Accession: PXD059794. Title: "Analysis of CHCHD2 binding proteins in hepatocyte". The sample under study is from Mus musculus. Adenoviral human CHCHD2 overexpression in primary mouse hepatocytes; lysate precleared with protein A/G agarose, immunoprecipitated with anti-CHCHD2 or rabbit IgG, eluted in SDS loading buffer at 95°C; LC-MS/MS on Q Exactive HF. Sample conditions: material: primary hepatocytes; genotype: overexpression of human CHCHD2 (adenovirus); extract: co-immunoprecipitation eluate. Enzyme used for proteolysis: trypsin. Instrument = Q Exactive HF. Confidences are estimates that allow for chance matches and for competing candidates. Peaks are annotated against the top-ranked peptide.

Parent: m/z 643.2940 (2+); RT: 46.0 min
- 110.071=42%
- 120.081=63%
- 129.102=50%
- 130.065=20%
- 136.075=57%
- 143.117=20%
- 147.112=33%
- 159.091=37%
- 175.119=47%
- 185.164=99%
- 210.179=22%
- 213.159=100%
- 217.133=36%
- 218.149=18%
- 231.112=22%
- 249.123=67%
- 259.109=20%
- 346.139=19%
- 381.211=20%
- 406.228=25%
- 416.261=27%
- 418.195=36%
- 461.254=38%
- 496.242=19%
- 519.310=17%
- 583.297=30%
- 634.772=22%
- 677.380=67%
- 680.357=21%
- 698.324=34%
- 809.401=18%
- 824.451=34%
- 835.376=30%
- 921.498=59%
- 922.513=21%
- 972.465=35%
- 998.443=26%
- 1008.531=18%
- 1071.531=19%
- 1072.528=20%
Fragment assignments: y1 +R = 175.119, y4 +FFN = 583.297, y5 +D = 698.324, y6 +H = 835.376, y6^2 = 418.195, y7 +Y = 998.443, precursor-17^2 = 634.772, imm. H = 110.071, imm. F = 120.081, imm. Y = 136.075, imm. W = 159.091
Rank 1: WTYHDFFNR
Probability correct: 0.99
Molecular formula: C62H76N16O15; Monoisotopic mass: 1284.5676 Da; Bond coverage: 5 of 8; Source protein: Unconventional myosin-Vb (Myo5b, P21271); Taxon: Mus musculus; Measured neutral mass: 1284.573 Da; Residues the ladder does not order: W1-T2, F6-N8
Probable second peptide in the scan: VLVYEALDYAK (2+), giving y1 = 147.112, b2 = 213.159, y2 = 218.149, y3 = 381.211, y4 = 496.242, y6 = 680.357, y7 = 809.401, y8 = 972.465, y9 = 1071.531